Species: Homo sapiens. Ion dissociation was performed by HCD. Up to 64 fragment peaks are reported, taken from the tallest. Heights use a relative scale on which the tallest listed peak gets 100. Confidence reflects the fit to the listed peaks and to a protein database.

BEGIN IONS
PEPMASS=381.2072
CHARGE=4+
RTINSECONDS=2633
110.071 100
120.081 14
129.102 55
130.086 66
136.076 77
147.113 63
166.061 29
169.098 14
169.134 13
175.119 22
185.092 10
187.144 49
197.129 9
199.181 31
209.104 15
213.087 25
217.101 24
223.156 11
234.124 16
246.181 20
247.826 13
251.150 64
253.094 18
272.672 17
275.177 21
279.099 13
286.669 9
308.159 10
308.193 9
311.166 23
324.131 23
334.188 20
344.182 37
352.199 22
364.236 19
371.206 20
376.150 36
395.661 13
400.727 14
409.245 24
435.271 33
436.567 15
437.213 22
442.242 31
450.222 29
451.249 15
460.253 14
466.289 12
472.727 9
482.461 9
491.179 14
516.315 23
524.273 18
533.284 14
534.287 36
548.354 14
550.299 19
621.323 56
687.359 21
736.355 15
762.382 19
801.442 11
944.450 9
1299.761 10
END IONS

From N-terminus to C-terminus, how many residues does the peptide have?
It contains 13 residues.

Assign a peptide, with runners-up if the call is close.
TIHLLAHDPDYVK (almost certain)

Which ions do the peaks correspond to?
147.113 (y1) | 246.181 (y2) | 409.245 (y3) | 524.273 (y4) | 621.323 (y5) | 311.166 (y5++) | 736.355 (y6) | 437.213 (y7++) | 944.450 (y8) | 472.727 (y8++) | 436.567 (y11+++) | 352.199 (b3) | 451.249 (b8++) | 129.102 (y1-H2O) | 130.086 (y1-NH3) | 197.129 (b2-H2O) | 334.188 (b3-H2O) | 442.242 (b8-H2O++) | 187.144 (a2) | 185.092 (int DP-CO) | 209.104 (int AH) | 213.087 (int DP) | 223.156 (int IH-CO) | 251.150 (int IH) | 253.094 (int HD) | 279.099 (int DY) | 324.131 (int AHD) | 364.236 (int IHL) | 376.150 (int PDY) | 435.271 (int HLLA) | 491.179 (int DPDY) | 110.071 (immonium H) | 136.076 (immonium Y)

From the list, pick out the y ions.
y1, y2, y3, y4, y5, y6, y7, y8 and y11.

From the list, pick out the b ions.
b3 and b8.